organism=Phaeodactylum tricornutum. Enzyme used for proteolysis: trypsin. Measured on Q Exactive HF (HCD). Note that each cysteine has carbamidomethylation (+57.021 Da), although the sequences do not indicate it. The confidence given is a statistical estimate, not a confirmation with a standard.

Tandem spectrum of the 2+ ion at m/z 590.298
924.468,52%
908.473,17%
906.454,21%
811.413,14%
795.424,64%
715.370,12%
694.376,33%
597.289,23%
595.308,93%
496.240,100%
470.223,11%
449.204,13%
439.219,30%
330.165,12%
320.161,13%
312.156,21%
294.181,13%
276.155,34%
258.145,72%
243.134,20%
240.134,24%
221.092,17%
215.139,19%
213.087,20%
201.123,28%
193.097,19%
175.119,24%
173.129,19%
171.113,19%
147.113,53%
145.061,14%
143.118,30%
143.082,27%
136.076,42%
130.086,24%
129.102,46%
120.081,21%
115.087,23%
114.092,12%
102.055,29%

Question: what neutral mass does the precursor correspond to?
1178.581 Da. Working: subtract the proton mass 1.00728 from the m/z, then multiply by 2.

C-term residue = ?
K, that is, lysine.

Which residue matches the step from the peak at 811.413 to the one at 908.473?
That is a gap of 97.060, so it matches proline (P) (residue mass 97.053).

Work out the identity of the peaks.
147.11 is y1+ +K; 294.18 is y2+ +F; 597.29 is y5+ +SDT; 811.41 is y7+ +TL; 908.47 is y8+ +P; 143.08 is b2+ +AA; 470.22 is b5+ +EPT; 129.10 is y1-H2O+; 130.09 is y1-NH3+; 115.09 is a2+; 102.06 is imm E; 120.08 is imm F

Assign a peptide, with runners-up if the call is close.
1. AAEPTLSDTFK (0.99)